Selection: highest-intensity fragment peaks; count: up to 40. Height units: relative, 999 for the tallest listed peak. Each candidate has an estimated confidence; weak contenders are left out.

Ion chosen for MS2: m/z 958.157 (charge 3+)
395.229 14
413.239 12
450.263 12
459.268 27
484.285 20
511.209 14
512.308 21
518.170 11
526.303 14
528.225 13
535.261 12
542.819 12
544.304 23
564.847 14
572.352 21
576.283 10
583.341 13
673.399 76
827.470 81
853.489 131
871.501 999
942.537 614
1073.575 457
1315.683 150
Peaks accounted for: 459.268 [y4+] | 572.352 [y5+ +L] | 673.399 [y6+ +T] | 871.501 [y8+ +PT] | 942.537 [y9+ +A] | 1073.575 [y10+ +M] | 1315.683 [y13+ +GGQ] | 853.489 [y8-H2O+] | 413.239 [int. PTTL] | 512.308 [int. PTTLV]
Peptide call: ITTIFVNNTTYGMTGGQMAPTTLVGQR
Confidence: good
Modifications: none | Elemental formula: C124H202N34O40S2 | Calculated monoisotopic mass: 2871.4259 Da | Backbone bonds with an ion: 7 of 26 | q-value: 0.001 | Protein: Ferredoxin/flavodoxin oxidoreductase,beta subunit (CD630_01170, Q18CK7) | Taxon: Clostridioides difficile

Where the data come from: The sample originates from Clostridioides difficile 630. Bead-beating lysis, reduction/alkylation, Lys-C/trypsin digestion, C18 desalting, ZIC-HILIC fractionation into 10 fractions; nanoLC C18 (120 min gradient) on Apex Ultra 7 T FT-ICR, data-dependent MS/MS; 15N metabolic labelling of vegetative cells. Experimental condition: strain: 630; method: 15N metabolic labelling; ZIC-HILIC fractionation; nanoLC FT-ICR MS/MS. The proteins underwent trypsin digestion.